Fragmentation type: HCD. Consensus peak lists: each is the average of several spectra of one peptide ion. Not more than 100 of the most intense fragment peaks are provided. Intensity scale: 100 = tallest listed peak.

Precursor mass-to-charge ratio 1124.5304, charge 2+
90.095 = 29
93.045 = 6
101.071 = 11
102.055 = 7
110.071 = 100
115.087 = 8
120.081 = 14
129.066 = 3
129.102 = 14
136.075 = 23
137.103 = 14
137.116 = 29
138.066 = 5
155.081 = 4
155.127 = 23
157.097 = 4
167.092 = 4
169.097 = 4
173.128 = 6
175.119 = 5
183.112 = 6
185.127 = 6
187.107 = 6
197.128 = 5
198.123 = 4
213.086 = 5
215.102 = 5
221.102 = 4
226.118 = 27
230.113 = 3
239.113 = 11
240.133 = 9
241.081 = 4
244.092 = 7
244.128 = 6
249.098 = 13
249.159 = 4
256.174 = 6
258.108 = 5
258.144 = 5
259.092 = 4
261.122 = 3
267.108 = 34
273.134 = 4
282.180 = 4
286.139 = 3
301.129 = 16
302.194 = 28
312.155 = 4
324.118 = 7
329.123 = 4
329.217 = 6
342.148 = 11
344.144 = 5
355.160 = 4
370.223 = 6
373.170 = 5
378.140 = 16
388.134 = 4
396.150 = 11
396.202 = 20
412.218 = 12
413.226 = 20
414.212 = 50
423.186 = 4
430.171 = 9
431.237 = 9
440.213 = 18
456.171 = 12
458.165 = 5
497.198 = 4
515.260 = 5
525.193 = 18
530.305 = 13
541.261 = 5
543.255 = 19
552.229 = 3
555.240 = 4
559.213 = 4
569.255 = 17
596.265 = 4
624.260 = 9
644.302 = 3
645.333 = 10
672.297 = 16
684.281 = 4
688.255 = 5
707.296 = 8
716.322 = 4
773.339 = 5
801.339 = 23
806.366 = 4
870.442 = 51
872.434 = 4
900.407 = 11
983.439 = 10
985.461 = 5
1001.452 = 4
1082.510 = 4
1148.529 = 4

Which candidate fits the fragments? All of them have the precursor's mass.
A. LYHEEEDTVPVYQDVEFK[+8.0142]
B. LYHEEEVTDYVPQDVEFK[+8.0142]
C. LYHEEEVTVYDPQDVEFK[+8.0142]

Option: C; peptide: LYHEEEVTVYDPQDVEFK[+8.0142]. Compare the matched b and y ions: 9 for A, 12 for B and 14 for C.

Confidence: secure
Matched peaks: [(110.071, "imm H"), (870.442, "y7+"), (414.212, "b3+"), (267.108, "int(HE)"), (137.116, "y1-H2O+"), (302.194, "y2+"), (226.118, "int(PQ)"), (155.127, "y1+"), (801.339, "b6+"), (136.075, "imm Y"), (396.202, "b3-H2O+"), (413.226, "y3-H2O+"), (543.255, "b4+"), (440.213, "int(PQDV)"), (525.193, "int(HEEE)"), (569.255, "int(PQDVE)"), (672.297, "b5+"), (378.140, "int(HEE-H2O)"), (301.129, "int(YH)"), (120.081, "imm F"), (530.305, "y4+"), (249.098, "int(HE-H2O)"), (456.171, "int(DPQD)"), (239.113, "int(HE-CO)"), (900.407, "b7+"), (396.150, "int(HEE)"), (101.071, "imm Q"), (983.439, "b8-H2O+"), (645.333, "y5+"), (431.237, "y3+"), (430.171, "int(YHE)"), (102.055, "imm E"), (244.092, "int(QD)"), (187.107, "int(DV-CO)"), (985.461, "y8+"), (213.086, "int(DP)"), (515.260, "a4+"), (344.144, "int(DVE)"), (773.339, "a6+"), (215.102, "int(DV)"), (1082.510, "b9-H2O+"), (259.092, "int(EE)"), (249.159, "a2+"), (198.123, "int(PQ-CO)"), (241.081, "int(EE-H2O)"), (1148.529, "y9+"), (559.213, "int(YHEE)"), (388.134, "int(EEE)"), (716.322, "int(PQDVEF)"), (1001.452, "b8+"), (273.134, "int(YH-CO)"), (644.302, "a5+")]